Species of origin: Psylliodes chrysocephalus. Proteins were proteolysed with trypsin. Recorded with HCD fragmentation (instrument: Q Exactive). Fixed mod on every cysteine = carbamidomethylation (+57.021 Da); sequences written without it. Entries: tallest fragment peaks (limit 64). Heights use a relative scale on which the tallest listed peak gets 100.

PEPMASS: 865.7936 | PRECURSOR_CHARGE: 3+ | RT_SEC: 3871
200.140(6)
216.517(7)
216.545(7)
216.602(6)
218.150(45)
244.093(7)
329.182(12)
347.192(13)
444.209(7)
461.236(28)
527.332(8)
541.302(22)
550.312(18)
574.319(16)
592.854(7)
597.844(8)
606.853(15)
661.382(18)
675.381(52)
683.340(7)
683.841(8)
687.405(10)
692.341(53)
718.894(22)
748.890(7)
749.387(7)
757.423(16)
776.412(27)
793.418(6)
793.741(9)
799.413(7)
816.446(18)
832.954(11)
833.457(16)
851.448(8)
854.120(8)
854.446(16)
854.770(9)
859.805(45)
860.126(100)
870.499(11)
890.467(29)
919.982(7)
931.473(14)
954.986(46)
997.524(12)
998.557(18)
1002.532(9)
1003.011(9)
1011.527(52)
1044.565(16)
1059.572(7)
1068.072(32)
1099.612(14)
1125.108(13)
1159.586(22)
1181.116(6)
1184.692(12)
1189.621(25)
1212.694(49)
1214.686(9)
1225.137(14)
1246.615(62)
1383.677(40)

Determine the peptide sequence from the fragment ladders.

In neutral form, the 3+ precursor at m/z 865.7936 has a mass of 2594.359 Da.

y ions, from the C-terminus, starting at water plus a proton (19.018):
y2 218.150: +199.132 = a gap consistent with A + K
y3 347.192: +129.042 = E
y4 461.236: +114.044 = N
y5 574.319: +113.083 = L/I
y6 687.405: +113.086 = L/I
y7 816.446: +129.041 = E
y8 931.473: +115.027 = D
y9 1044.565: +113.092 = L/I
y10 1159.586: +115.021 = D
y11 1246.615: +87.029 = S
y12 1383.677: +137.062 = H
From the last y ion to the intact peptide (MH+): 1211.69 = a gap of unknown composition

For the b series, read from the N-terminus and start from a proton (1.007):
b? 527.332: +526.325 = a gap of unknown composition
b? 757.423: +230.091 = a gap consistent with E + T, or M + V
b? 870.499: +113.076 = L/I
b? 998.557: +128.058 = Q
b? 1099.612: +101.055 = T
b? 1212.694: +113.082 = L/I

Combined: <gap 526.325><gap 230.091>LQTLHSDLDELLNE<gap 199.132>. These steps give only the mass of each gap. Read L as L or I.

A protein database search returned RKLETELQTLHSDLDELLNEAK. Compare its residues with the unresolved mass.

526.325 Da is RKLE, whose residues add up to 526.323.
230.091 Da is TE, whose residues add up to 230.090.
199.132 Da is AK, whose residues add up to 199.132.
Peptide mass: 2594.355 Da (calculated).

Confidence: 0.99
What each peak is: {"200.140": "y2-H2O", "218.150": "y2", "244.093": "internal-NE", "329.182": "y3-H2O", "347.192": "y3", "444.209": "y4-NH3", "461.236": "y4", "527.332": "b4", "541.302": "b9-H2O++", "550.312": "b9++", "574.319": "y5", "597.844": "b10-H2O++", "606.853": "b10++", "675.381": "b11++", "683.340": "y12-H2O++", "683.841": "y12-H2O++ M+1", "687.405": "y6", "692.341": "y12++", "718.894": "b12++", "748.890": "y13++", "749.387": "y13++ M+1", "757.423": "b6", "776.412": "b13++", "799.413": "y14++", "816.446": "y7", "832.954": "b14++", "833.457": "b14++ M+1", "860.126": "precursor-NH3+++", "870.499": "b7", "890.467": "b15++", "919.982": "y16++", "931.473": "y8", "954.986": "b16++", "998.557": "b8", "1002.532": "b17-H2O++", "1003.011": "b17-NH3++", "1011.527": "b17++", "1044.565": "y9", "1059.572": "b18-NH3++", "1068.072": "b18++", "1099.612": "b9", "1125.108": "b19++", "1159.586": "y10", "1181.116": "b20-NH3++", "1189.621": "b20++", "1212.694": "b10", "1225.137": "b21++", "1246.615": "y11", "1383.677": "y12"}